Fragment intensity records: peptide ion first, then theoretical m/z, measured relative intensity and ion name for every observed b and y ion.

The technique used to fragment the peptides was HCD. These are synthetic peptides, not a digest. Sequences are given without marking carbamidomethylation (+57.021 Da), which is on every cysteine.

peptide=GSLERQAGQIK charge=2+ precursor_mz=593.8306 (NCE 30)
<peaks>
145.061	10 b2
147.113	510 y1
258.145	20 b3
260.197	340 y2
371.696	20 b7 2+
387.187	30 b4
388.255	10 y3
400.206	40 b8 2+
400.741	90 y7 2+
445.277	100 y4
464.236	170 b9 2+
465.262	30 y8 2+
516.314	70 y5
520.778	40 b10 2+
521.804	70 y9 2+
543.289	60 b5
565.320	50 y10 2+
644.373	40 y6
671.347	80 b6
742.384	180 b7
799.406	210 b8
927.464	1000 b9
929.516	60 y8
1040.548	460 b10
1042.600	10 y9
</peaks>

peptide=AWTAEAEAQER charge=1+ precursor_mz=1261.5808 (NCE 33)
<peaks>
175.119	1000 y1
258.124	200 b2
304.162	130 y2
359.171	280 b3
430.208	150 b4
432.220	130 y3
503.257	1000 y4
559.251	240 b5
630.288	250 b6
632.300	90 y5
703.337	860 y6
759.331	220 b7
830.368	120 b8
832.380	100 y7
903.417	140 y8
958.427	50 b9
1004.464	70 y9
1087.469	50 b10
</peaks>

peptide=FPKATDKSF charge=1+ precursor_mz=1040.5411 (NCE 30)
<peaks>
245.128	250 b2
373.223	440 b3
444.261	550 b4
545.308	380 b5
597.288	170 y5
660.335	1000 b6
668.325	320 y6
788.430	990 b7
796.420	490 y7
875.462	290 b8
893.473	480 y8
</peaks>